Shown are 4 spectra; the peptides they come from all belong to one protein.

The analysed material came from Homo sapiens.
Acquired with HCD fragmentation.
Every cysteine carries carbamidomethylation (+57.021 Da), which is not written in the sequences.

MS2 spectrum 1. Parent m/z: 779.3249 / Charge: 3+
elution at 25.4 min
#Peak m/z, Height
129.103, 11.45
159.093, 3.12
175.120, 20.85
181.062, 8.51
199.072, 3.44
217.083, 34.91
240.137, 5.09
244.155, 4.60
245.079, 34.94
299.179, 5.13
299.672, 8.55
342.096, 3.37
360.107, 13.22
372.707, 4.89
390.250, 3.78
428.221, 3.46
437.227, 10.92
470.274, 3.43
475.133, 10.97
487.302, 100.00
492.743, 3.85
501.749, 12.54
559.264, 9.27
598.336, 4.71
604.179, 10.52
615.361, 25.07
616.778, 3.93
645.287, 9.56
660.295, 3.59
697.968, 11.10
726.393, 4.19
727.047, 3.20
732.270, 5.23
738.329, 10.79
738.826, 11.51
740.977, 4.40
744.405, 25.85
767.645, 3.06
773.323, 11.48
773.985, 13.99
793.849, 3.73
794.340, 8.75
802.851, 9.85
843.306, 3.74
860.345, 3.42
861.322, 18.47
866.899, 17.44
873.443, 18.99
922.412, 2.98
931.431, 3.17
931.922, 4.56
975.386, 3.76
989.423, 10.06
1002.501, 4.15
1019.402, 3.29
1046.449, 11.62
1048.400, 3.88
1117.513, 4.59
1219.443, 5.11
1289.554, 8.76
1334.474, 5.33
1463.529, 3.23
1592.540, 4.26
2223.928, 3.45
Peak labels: 175.120 y1+ +R, 390.250 y3+ +SK, 487.302 y4+ +P, 244.155 y4++, 615.361 y5+ +Q, 744.405 y6+ +E, 372.707 y6++, 873.443 y7+ +E, 437.227 y7++, 1002.501 y8+ +E, 501.749 y8++, 1117.513 y9+ +D, 559.264 y9++, 616.778 y10++ +D, 645.287 y11++ +G, 738.329 y12++ +W, 802.851 y13++ +E, 866.899 y14++ +K, 931.431 y15++ +E, 1046.449 y17++ +DD, 697.968 y17+++, 740.977 y18+++ +E, 245.079 b2+ +DE, 360.107 b3+ +D, 475.133 b4+ +D, 604.179 b5+ +E, 732.270 b6+ +K, 861.322 b7+ +E, 1219.443 b10+ +WGD, 1334.474 b11+ +D, 1463.529 b12+ +E, 470.274 y4-NH3+, 598.336 y5-NH3+, 299.179 y5-H2O++, 299.672 y5-NH3++, 726.393 y6-H2O+, 428.221 y7-H2O++, 492.743 y8-H2O++, 793.849 y13-H2O++, 794.340 y13-NH3++, 922.412 y15-H2O++, 342.096 b3-H2O+, 843.306 b7-H2O+, 217.083 a2+, 773.323 parent-H2O+++, 159.093 immonium W, 738.826 y12++ isotope
Plausible peptides:
#1 DEDDEKEWGDDEEEQPSKR, probability 0.99

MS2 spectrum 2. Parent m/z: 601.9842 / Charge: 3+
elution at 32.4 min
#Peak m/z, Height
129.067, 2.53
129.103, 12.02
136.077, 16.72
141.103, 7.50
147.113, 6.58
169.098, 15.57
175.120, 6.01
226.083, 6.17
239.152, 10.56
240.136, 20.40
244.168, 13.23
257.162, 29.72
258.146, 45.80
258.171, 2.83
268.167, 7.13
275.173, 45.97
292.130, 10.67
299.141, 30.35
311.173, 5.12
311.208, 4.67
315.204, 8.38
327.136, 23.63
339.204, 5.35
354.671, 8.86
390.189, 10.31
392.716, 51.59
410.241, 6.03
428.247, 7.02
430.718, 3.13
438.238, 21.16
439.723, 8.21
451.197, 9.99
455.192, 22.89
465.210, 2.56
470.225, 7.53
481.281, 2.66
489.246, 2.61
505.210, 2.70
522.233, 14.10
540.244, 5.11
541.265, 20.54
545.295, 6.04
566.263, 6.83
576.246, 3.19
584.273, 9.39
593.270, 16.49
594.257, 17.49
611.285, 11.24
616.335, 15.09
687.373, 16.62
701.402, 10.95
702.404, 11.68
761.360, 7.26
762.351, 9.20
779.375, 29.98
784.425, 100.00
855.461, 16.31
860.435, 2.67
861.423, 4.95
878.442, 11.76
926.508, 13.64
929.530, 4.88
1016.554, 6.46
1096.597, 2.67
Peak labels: 147.113 y1+ +K, 244.168 y2+ +P, 315.204 y3+ +A, 545.295 y5+ +TE, 616.335 y6+ +A, 687.373 y7+ +A, 784.425 y8+ +P, 392.716 y8++, 855.461 y9+ +A, 926.508 y10+ +A, 1096.597 y12+ +AV, 540.244 b6+, 611.285 b7+ +A, 779.375 b9+ +PA, 878.442 b10+ +V, 129.103 y1-H2O+, 226.083 b2-H2O+, 451.197 b5-H2O+, 522.233 b6-H2O+, 593.270 b7-H2O+, 594.257 b7-NH3+, 761.360 b9-H2O+, 762.351 b9-NH3+, 860.435 b10-H2O+, 861.423 b10-NH3+, 141.103 internal-PA-CO, 169.098 internal-PA, 240.136 internal-PAA, 268.167 internal-PAV, 311.173 internal-PAAA, 339.204 internal-APAV, 410.241 internal-PAVAA, 470.225 internal-PAATE, 541.265 internal-PAATEA
Plausible peptides:
#1 ENGPAAAPAVAAPAATEAPK, probability 0.99

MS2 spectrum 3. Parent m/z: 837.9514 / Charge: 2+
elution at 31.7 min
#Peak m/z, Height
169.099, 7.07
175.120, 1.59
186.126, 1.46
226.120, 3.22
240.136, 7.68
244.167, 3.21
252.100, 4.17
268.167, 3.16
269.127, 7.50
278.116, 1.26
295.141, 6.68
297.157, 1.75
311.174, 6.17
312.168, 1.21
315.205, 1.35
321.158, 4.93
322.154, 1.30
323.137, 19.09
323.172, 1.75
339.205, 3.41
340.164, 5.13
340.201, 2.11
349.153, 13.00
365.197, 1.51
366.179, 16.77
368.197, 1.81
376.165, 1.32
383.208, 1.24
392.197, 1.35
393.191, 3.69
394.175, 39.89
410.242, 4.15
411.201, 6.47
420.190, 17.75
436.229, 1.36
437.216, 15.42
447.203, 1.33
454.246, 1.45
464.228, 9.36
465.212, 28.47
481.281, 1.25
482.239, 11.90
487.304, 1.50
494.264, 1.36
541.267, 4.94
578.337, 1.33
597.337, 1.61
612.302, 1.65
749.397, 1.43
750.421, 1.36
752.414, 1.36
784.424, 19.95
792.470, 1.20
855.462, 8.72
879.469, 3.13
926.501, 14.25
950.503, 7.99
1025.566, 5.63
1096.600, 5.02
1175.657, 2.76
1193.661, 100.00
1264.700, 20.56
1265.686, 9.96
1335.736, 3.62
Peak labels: 244.167 y2+ +PK, 315.205 y3+ +A, 784.424 y8+, 855.462 y9+ +A, 926.501 y10+ +A, 1025.566 y11+ +V, 1096.600 y12+ +A, 1193.661 y13+ +P, 597.337 y13++, 1264.700 y14+ +A, 1335.736 y15+ +A, 752.414 y17++ +PA, 269.127 b3+ +NGP, 340.164 b4+ +A, 411.201 b5+ +A, 482.239 b6+ +A, 749.397 b9+ +PAV, 1175.657 y13-H2O+, 252.100 b3-NH3+, 322.154 b4-H2O+, 323.137 b4-NH3+, 393.191 b5-H2O+, 394.175 b5-NH3+, 464.228 b6-H2O+, 465.212 b6-NH3+, 312.168 a4+, 383.208 a5+, 454.246 a6+, 169.099 internal-PA, 226.120 internal-GPA, 240.136 internal-PAA, 268.167 internal-PAV, 297.157 internal-GPAA, 311.174 internal-PAAA, 339.205 internal-APAV, 410.242 internal-PAVAA, 541.267 internal-PAATEA
Plausible peptides:
#1 NGPAAAPAVAAPAATEAPK, probability 0.99

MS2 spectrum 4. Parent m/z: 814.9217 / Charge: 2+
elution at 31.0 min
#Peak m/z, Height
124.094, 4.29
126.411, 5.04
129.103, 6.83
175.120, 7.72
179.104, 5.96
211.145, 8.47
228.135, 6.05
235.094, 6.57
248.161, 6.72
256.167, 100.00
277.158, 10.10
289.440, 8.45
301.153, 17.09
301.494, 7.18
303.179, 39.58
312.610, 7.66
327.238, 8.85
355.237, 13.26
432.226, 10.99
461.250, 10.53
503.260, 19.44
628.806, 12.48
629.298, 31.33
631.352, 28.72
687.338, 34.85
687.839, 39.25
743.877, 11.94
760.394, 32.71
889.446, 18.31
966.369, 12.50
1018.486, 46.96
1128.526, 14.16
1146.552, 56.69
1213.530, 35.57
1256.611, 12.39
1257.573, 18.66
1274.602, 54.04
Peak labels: 175.120 y1+ +R, 303.179 y2+ +Q, 432.226 y3+ +E, 503.260 y4+ +A, 631.352 y5+ +K, 760.394 y6+ +E, 889.446 y7+ +E, 1018.486 y8+ +E, 1146.552 y9+ +Q, 1274.602 y10+ +Q, 687.338 y11++ +V, 743.877 y12++ +L, 256.167 b3+ +AAL, 355.237 b4+ +V, 1128.526 y9-H2O+, 1256.611 y10-H2O+, 1257.573 y10-NH3+, 628.806 y10-H2O++, 629.298 y10-NH3++, 327.238 a4+, 228.135 internal-VQ, 687.839 y11++ isotope
Plausible peptides:
#1 AALVQQEEEKAEQR, probability 0.99

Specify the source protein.
Spliceosome associated factor 3, U4/U6 recycling protein (SART3, Q15020).

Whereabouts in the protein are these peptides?
AALVQQEEEKAEQR (588-601), DEDDEKEWGDDEEEQPSKR (626-644), ENGPAAAPAVAAPAATEAPK (931-950), NGPAAAPAVAAPAATEAPK (932-950).

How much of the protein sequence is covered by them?
Of the 963 residues in the protein, the peptides cover 53, or 6%.